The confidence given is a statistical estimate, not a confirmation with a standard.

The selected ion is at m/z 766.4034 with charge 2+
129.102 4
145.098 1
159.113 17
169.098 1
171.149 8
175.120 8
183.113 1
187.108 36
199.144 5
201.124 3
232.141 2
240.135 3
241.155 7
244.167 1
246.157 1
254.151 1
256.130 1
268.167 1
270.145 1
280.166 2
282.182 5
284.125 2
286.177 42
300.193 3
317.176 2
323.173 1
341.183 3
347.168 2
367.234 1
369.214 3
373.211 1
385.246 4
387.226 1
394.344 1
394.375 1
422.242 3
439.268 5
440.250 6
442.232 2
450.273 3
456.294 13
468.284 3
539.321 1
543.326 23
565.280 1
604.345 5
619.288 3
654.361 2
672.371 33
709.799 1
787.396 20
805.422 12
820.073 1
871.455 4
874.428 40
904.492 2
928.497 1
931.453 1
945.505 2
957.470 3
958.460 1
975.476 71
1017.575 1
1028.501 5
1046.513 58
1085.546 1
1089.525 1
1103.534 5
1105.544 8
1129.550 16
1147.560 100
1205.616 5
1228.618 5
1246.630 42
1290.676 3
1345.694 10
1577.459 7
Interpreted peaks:
- a2, 159.113
- b2-H2O, 169.098
- internal VV-CO, 171.149
- y1, 175.120
- internal VT-H2O, 183.113
- b2, 187.108
- internal VV, 199.144
- internal VT, 201.124
- y2, 246.157
- b3-H2O, 268.167
- internal PLA, 282.182
- b3, 286.177
- internal VVT, 300.193
- b4-H2O, 367.234
- internal SPLA, 369.214
- internal VTAT, 373.211
- b4, 385.246
- y4-NH3, 439.268
- y4, 456.294
- b5-H2O, 468.284
- b6-H2O, 539.321
- y5, 543.326
- y11-H2O++, 565.280
- y6-H2O, 654.361
- y6, 672.371
- y7, 787.396
- y8, 874.428
- y9-H2O, 957.470
- y9, 975.476
- y10-H2O, 1028.501
- y10, 1046.513
- y11-H2O, 1129.550
- y11, 1147.560
- y12-H2O, 1228.618
- y12, 1246.630
- y13, 1345.694
Best hit: SVVVTATSDESPLAR
Est. probability: 99%
Theoretical neutral mass: 1530.7890 Da
Precursor mass error: +2.2 ppm
Intensity explained: 83%
Cleavages seen: 12 of 14
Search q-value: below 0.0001
Protein match: Flagellum-specific ATP synthase (fliI, A0A0B7GTG6)
Position in protein: 216-230
Measured neutral mass: 1530.792 Da
Probably mixed in: NQGSELVPATTYPR, charge 2, m/z 766.89; its peaks: y7 805.422, y8 904.492, y9 1017.575, y12 1290.676

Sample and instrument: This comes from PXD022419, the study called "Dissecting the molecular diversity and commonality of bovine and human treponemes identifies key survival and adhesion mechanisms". Comparative genomics of bovine digital dermatitis treponemes, human treponemes and a bovine gastrointestinal treponeme, supported by shotgun proteomics of the sequenced strains grown in routine culture. Proteomes were used to confirm expression of genes unique to bovine strains, such as the phosphate utilisation cluster and the mannuronic acid sugar pathway. Recorded for this sample: organism: Treponema phagedenis; material: cell pellet. The digestion used trypsin. Instrument for these spectra: Q Exactive.